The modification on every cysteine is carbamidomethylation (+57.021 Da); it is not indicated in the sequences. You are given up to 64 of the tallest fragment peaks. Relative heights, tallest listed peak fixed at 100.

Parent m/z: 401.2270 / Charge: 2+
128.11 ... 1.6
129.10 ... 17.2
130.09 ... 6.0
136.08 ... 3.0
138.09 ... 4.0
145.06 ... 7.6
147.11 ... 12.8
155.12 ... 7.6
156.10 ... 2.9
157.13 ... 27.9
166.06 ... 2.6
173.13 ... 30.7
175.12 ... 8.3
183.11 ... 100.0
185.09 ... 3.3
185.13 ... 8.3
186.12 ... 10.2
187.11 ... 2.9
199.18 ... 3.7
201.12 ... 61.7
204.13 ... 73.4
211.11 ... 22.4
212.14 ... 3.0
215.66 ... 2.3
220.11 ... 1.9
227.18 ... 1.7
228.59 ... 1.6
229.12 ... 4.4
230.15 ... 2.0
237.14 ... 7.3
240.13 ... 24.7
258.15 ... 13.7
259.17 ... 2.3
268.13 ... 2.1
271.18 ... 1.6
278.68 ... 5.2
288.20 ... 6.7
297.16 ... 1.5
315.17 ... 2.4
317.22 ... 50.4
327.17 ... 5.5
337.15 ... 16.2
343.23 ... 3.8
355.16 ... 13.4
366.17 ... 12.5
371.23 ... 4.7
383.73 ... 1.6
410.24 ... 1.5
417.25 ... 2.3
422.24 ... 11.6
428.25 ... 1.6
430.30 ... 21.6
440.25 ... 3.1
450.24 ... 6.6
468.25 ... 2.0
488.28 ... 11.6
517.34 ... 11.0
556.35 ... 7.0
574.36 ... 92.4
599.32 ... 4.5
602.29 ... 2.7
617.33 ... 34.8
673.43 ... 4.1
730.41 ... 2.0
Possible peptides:
#1 ALEAELR [60%]
#2 ALEAEIR [25%]
Observed mass: 800.439 Da
Interpreted peaks (top candidate): {"157.13": "a2", "175.12": "y1", "185.13": "b2", "271.18": "y2-NH3", "288.20": "y2", "417.25": "y3", "488.28": "y4", "599.32": "y5-H2O", "617.33": "y5", "730.41": "y6"}

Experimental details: The sample originates from Homo sapiens. Digested with trypsin. Acquisition: HCD on Orbitrap Exploris 480.